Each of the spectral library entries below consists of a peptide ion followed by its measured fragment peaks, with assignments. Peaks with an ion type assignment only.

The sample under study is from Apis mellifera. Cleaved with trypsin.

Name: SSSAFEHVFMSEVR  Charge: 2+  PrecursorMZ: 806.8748
110.073 36 <H immonium>
120.080 27 <F immonium>
175.119 38 <y1>
201.124 13 <int EV-CO>
229.120 14 <int EV>
244.098 35 <b3-H2O>
274.192 53 <y2>
315.127 31 <b4-H2O>
333.145 23 <b4>
490.266 25 <y4>
502.753 30 <y8²⁺>
558.268 24 <y9-H2O²⁺>
621.307 26 <y5>
676.323 18 <y11²⁺>
719.856 16 <y12²⁺>
746.313 31 <b7>
768.365 100 <y6>
797.864 17 <precursor-H2O²⁺>
845.391 21 <b8>
867.439 62 <y7>
1004.502 55 <y8>
1005.493 16 <y8 iso1>
1133.549 20 <y9>
1280.592 24 <y10>
1281.611 13 <y10 iso1>
Est. probability: 0.99

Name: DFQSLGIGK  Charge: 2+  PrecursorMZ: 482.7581
86.098 23 <L/I immonium>
101.072 24 <Q immonium>
120.081 49 <F immonium>
129.105 16 <y1-H2O>
147.112 6 <y1>
173.126 7 <int SL-CO>
186.123 11 <y2-H2O>
201.122 7 <int SL>
204.134 45 <y2>
235.109 100 <a2>
245.092 4 <b2-H2O>
258.145 10 <int SLG>
263.105 5 <b2>
317.218 9 <y3>
342.702 6 <y7-H2O²⁺>
374.237 21 <y4>
487.322 7 <y5>
574.356 18 <y6>
684.402 5 <y7-H2O>
685.385 16 <y7-NH3>
702.417 10 <y7>
Est. probability: 0.99

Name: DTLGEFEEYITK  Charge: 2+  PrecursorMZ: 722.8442
86.099 100 <L/I immonium>
88.039 6 <a1>
120.080 5 <F immonium>
130.085 6 <y1-NH3>
147.116 11 <y1>
171.112 10 <int LG>
189.089 41 <a2>
199.069 29 <b2-H2O>
217.083 29 <b2>
230.153 6 <y2-H2O>
248.163 14 <y2>
259.095 8 <int EE>
277.120 12 <int EF>
300.156 13 <int LGE>
312.155 28 <b3-H2O>
334.141 14 <int GEF>
361.235 19 <y3>
387.192 5 <b4>
406.164 9 <int EFE>
422.157 6 <int EEY>
524.312 21 <y4>
569.231 8 <int FEEY>
653.331 12 <y5>
782.394 12 <y6>
929.456 24 <y7>
930.471 12 <y7 iso1>
1058.501 12 <y8>
1115.528 37 <y9>
1228.587 5 <y10>
Est. probability: 0.99